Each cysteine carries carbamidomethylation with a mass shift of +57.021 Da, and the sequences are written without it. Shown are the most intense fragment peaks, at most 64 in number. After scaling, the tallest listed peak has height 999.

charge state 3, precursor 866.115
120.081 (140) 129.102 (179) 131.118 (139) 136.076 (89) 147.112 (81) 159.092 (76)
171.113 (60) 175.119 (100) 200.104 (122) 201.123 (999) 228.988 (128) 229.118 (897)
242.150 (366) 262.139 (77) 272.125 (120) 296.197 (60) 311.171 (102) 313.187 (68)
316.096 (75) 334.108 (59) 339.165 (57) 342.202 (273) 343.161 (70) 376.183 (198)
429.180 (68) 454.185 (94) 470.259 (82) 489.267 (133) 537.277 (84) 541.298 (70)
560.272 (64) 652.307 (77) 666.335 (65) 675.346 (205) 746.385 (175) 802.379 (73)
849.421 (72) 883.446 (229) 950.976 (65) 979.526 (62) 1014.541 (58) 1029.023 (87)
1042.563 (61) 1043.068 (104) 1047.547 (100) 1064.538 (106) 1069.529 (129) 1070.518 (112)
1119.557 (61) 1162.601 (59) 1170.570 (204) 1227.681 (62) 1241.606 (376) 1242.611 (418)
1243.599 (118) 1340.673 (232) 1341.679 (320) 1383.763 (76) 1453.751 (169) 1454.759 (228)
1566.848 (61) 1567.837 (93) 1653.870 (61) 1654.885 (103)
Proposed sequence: DLLQAGVDMSLLVATWHAWINDK
Confidence in the match: 99%
Calculated monoisotopic mass: 2595.3155 Da | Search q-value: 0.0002 | Residues the ladder does not order: D1-L2, G6-M9
Identified fragments:
120.081 (140) [?] 129.102 (179) [y1-H2O] 131.118 (139) [?] 136.076 (89) [?] 147.112 (81) [y1] 159.092 (76) [W immonium]
171.113 (60) [internal VA] 175.119 (100) [?] 200.104 (122) [internal QA] 201.123 (999) [a2] 228.988 (128) [?] 229.118 (897) [b2]
242.150 (366) [internal LQ] 262.139 (77) [y2] 272.125 (120) [internal GVD] 296.197 (60) [?] 311.171 (102) [?] 313.187 (68) [internal LQA]
316.096 (75) [internal DMS-H2O] 334.108 (59) [internal DMS] 339.165 (57) [?] 342.202 (273) [b3] 343.161 (70) [internal IND] 376.183 (198) [y3]
429.180 (68) [?] 454.185 (94) [?] 470.259 (82) [b4] 489.267 (133) [y4] 537.277 (84) [?] 541.298 (70) [b5]
560.272 (64) [?] 652.307 (77) [?] 666.335 (65) [?] 675.346 (205) [y5] 746.385 (175) [y6] 802.379 (73) [?]
849.421 (72) [?] 883.446 (229) [y7] 950.976 (65) [?] 979.526 (62) [?] 1014.541 (58) [?] 1029.023 (87) [?]
1042.563 (61) [?] 1043.068 (104) [?] 1047.547 (100) [?] 1064.538 (106) [?] 1069.529 (129) [y8] 1070.518 (112) [?]
1119.557 (61) [y20-NH3 2+] 1162.601 (59) [?] 1170.570 (204) [y9] 1227.681 (62) [?] 1241.606 (376) [y10] 1242.611 (418) [y10 iso1]
1243.599 (118) [?] 1340.673 (232) [y11] 1341.679 (320) [y11 iso1] 1383.763 (76) [?] 1453.751 (169) [y12] 1454.759 (228) [y12 iso1]
1566.848 (61) [y13] 1567.837 (93) [?] 1653.870 (61) [y14] 1654.885 (103) [y14 iso1]

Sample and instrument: Sample details: organism: Metallosphaera javensis; material: whole cells; treatment: none (host monoculture). Digest: trypsin. Instrument used: Orbitrap Exploris 480. Fragmentation used: HCD.